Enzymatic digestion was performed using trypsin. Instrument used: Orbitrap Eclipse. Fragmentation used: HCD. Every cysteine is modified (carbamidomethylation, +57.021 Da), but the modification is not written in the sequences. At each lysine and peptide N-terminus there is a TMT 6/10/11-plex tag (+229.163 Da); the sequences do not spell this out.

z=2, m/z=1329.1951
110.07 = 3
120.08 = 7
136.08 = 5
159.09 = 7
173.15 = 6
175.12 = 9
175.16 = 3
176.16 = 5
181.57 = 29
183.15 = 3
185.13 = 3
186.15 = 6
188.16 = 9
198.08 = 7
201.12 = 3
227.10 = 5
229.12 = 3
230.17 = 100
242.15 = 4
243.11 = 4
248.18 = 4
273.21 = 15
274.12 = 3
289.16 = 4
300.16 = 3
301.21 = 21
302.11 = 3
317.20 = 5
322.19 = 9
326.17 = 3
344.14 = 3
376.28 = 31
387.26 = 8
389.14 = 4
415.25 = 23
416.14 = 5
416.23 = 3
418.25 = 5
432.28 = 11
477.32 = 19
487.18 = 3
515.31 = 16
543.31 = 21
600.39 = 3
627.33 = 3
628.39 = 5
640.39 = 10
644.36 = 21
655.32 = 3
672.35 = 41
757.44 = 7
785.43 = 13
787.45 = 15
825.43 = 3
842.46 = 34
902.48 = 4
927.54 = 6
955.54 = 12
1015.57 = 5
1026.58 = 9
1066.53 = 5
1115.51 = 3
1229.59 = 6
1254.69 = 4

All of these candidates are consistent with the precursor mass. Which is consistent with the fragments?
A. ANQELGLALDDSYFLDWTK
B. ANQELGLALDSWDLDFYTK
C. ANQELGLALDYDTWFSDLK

Candidate B, ANQELGLALDSWDLDFYTK. Matched fragment ions of the b and y series: 11 for A, 15 for B and 10 for C.

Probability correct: 0.99
Matched peaks: imm(F) = 120.08, imm(Y) = 136.08, imm(W) = 159.09, int(LA) = 185.13, int(LD-CO) = 201.12, int(LD) = 229.12, tag ion = 230.17, int(GLA) = 242.15, int(NQ) = 243.11, a1 = 273.21, int(SW) = 274.12, int(ELG) = 300.16, b1 = 301.21, int(WD) = 302.11, int(DLD) = 344.14, y1 = 376.28, a2 = 387.26, int(DSW) = 389.14, b2 = 415.25, y2 = 477.32, a3 = 515.31, b3 = 543.31, y3 = 640.39, a4 = 644.36, b4-NH3 = 655.32, b4 = 672.35, a5 = 757.44, b5 = 785.43, y4 = 787.45, b6-NH3 = 825.43, b6 = 842.46, y5 = 902.48, a7 = 927.54, b7 = 955.54, y6 = 1015.57, b8 = 1026.58, b10 = 1254.69